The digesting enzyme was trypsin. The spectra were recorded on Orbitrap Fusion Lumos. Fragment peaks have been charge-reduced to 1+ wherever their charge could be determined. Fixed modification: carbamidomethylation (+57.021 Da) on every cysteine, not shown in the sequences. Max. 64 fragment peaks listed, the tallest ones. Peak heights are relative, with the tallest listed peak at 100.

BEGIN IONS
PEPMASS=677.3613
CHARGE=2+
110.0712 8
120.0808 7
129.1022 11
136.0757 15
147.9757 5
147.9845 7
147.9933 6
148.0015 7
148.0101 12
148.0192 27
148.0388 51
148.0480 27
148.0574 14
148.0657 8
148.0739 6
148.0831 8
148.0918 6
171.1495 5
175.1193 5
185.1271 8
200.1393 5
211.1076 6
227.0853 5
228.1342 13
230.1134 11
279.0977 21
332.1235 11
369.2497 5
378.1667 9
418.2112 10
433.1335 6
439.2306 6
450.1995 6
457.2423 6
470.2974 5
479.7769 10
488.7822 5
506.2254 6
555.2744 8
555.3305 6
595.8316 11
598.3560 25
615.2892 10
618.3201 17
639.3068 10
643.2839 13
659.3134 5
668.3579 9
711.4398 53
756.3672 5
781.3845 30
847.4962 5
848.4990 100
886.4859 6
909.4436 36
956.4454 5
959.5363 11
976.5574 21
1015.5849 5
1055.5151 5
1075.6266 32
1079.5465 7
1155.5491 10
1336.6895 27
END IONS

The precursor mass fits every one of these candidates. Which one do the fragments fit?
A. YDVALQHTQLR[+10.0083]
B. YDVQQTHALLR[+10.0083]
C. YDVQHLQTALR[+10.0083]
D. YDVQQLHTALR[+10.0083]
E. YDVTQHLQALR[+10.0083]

It is C, YDVQHLQTALR[+10.0083].

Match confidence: confident
Peak identities: 110.07 -> H immonium | 136.08 -> Y immonium | 185.13 -> y1 | 200.14 -> internal-VQ-CO | 228.13 -> internal-VQ | 230.11 -> internal-QT | 279.10 -> b2 | 369.25 -> y3 | 378.17 -> b3 | 470.30 -> y4 | 479.78 -> y8-H2O(2+) | 488.78 -> y8(2+) | 506.23 -> b4 | 595.83 -> y10(2+) | 598.36 -> y5 | 615.29 -> a5 | 643.28 -> b5 | 668.36 -> precursor-H2O(2+) | 711.44 -> y6 | 756.37 -> b6 | 848.50 -> y7 | 959.54 -> y8-NH3 | 976.56 -> y8 | 1075.63 -> y9